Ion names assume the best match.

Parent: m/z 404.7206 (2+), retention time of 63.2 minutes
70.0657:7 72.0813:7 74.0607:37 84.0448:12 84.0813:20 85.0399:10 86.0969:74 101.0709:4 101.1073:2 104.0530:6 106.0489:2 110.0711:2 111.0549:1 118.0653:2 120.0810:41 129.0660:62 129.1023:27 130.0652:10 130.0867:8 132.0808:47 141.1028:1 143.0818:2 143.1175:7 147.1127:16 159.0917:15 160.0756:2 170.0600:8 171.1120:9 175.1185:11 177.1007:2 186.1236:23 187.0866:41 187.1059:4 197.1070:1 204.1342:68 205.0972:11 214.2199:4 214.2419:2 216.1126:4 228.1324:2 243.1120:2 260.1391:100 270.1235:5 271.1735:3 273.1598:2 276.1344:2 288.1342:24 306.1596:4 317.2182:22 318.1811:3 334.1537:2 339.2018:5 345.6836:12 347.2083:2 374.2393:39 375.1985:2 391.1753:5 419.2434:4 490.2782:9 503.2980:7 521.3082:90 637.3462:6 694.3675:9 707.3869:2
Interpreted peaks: y1 (147.1127) | y2 (204.1342) | y3 (317.2182) | y4 (374.2393) | y5 (521.3082) | y6 (707.3869) | b2 (288.1342) | y1-H2O (129.1023) | y1-NH3 (130.0867) | y2-H2O (186.1236) | y2-NH3 (187.1059) | y6-NH3++ (345.6836) | b2-H2O (270.1235) | a1 (74.0607) | a2 (260.1391) | FG-CO internal (177.1007) | FG internal (205.0972) | GLG internal (228.1324) | WF-CO internal (306.1596) | WF internal (334.1537) | WFG internal (391.1753) | imm(K-NH3) (84.0813) | imm(L/I) (86.0969) | imm(K) (101.1073) | imm(F) (120.0810) | imm(W) (159.0917)
Interpretation: TWFGLGK [99%]
PTMs: none
Calculated monoisotopic mass: 807.4279 Da
Precursor error: -1.6 ppm
Cleavages seen: 6 of 6
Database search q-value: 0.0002
Protein match: Uncharacterized protein (DPMN_045064, A0A9D4HX05)
Species: Dreissena polymorpha
Observed mass: 807.427 Da
Likely also present: LGFAMLR, charge 2, m/z 404.23; its peaks: b2 (171.1120) | y1 (175.1185) | b3 (318.1811) | y3 (419.2434) | y4 (490.2782) | y5 (637.3462) | y6 (694.3675)

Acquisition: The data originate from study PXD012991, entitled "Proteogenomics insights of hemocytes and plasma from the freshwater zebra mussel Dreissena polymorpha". The sample under study is from Dreissena polymorpha. Protease used: trypsin. The peptides were measured on Q Exactive.